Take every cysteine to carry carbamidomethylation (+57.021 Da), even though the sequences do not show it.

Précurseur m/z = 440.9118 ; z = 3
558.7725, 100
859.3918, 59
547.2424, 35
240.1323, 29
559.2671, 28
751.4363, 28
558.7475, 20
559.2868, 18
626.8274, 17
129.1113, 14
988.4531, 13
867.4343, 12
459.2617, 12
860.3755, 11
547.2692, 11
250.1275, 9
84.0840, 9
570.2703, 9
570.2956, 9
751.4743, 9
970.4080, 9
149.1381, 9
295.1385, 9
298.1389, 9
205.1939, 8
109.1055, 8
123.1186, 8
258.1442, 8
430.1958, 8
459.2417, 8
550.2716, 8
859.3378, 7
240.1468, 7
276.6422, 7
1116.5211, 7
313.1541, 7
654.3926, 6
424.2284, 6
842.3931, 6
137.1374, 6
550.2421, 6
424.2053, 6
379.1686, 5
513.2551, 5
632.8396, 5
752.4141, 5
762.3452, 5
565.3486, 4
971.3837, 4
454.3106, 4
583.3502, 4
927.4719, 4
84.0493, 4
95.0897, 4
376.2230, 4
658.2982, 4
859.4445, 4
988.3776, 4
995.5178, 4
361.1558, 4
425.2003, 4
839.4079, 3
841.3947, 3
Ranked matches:
1. GGAVERPLTPAPR (prob. 60%)
2. something unlisted (prob. 40%)
Precursor neutral mass: 1319.714 Da
Explained peaks:
y6	654.3926
y7	751.4363
y7 2+	376.2230
b6	570.2956

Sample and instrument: Sample origin: Homo sapiens. One-shot shotgun proteome profiling of a human induced pluripotent stem cell line without prefractionation, using a long monolithic silica C18 capillary column and a long gradient. Measurements were made in triplicate to build a customised protein database. Digestion of the proteins employed trypsin. Recorded on TripleTOF 5600.